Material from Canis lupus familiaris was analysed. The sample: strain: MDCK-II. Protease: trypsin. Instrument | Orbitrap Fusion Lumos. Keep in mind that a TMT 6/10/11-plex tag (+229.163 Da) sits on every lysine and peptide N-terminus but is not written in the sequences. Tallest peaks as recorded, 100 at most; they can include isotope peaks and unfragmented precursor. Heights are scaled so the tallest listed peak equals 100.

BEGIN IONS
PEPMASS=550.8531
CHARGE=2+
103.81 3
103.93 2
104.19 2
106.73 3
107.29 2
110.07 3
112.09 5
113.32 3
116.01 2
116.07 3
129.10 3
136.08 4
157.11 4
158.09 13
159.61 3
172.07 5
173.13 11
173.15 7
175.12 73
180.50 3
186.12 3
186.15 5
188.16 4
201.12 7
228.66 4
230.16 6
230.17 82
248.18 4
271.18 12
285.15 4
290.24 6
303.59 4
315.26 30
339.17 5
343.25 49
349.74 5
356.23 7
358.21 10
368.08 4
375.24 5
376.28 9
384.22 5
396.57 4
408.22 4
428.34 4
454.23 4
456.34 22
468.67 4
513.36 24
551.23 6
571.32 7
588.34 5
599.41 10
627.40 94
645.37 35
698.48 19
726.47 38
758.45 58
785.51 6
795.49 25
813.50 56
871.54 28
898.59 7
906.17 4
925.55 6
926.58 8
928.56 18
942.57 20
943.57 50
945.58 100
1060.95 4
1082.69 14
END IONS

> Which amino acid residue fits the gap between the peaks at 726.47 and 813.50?
Measured gap 87.03 versus residue mass 87.03: a match to serine (S).

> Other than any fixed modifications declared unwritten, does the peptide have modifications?
No, none.

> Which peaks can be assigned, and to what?
mz,ion
175.12,y1 +R
375.24,y3 +SL
645.37,y6 +GNV
758.45,y7 +L
343.25,b1 +L
456.34,b2 +L
513.36,b3 +G
627.40,b4 +N
726.47,b5 +V
813.50,b6 +S
926.58,b7 +L
157.11,y1-H2O
158.09,y1-NH3
271.18,y2-NH3
358.21,y3-NH3
571.32,y5-NH3
795.49,b6-H2O
315.26,a1
428.34,a2
599.41,a4
698.48,a5
785.51,a6
898.59,a7
172.07,int. GN
173.13,int. SL-CO
201.12,int. SL
285.15,int. LGN
384.22,int. LGNV
112.09,immonium R-NH3
230.17,cleaved tag

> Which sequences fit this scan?
LLGNVSLR (firm, 99%)

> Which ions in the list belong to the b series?
b1, b2, b3, b4, b5, b6 and b7.

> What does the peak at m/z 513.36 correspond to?
That's b3 at m/z 513.36, in other words the first 3 residues (LLG), charge 1+.